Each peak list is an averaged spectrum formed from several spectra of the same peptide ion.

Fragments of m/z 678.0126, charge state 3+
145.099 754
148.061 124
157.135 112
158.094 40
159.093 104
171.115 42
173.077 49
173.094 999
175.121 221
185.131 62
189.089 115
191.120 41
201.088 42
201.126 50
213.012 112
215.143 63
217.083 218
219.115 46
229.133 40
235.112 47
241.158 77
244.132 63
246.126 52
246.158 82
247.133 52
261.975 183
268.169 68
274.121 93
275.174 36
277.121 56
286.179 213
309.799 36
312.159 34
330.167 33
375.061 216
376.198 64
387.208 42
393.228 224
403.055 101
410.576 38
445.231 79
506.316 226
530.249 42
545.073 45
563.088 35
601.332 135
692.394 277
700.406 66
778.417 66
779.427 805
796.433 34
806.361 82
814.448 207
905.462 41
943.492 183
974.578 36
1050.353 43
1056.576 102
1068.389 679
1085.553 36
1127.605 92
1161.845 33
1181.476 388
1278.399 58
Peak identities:
148.06: y1 +E
247.13: y2 +V
445.23: y4 +PT
601.33: y5 +R
700.41: y6 +V
814.45: y7 +N
943.49: y8 +E
1056.58: y9 +L
1127.61: y10 +A
217.08: b2 +SE
330.17: b3 +L
530.25: b5 +EA
806.36: b7 +FE
796.43: y7-H2O
778.42: y14-H2O^2
312.16: b3-H2O
189.09: a2
Best match: SELEAFEVALENVRPTVE
Posterior probability: 0.99
Modifications: none | Formula: C89H142N22O32 | Explained intensity: 19% | Residues the ladder does not order: S1-E2, E4-A5, F6-E7, P15-T16

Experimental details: The sample was sourced from Escherichia coli. Note that fragmentation was by HCD.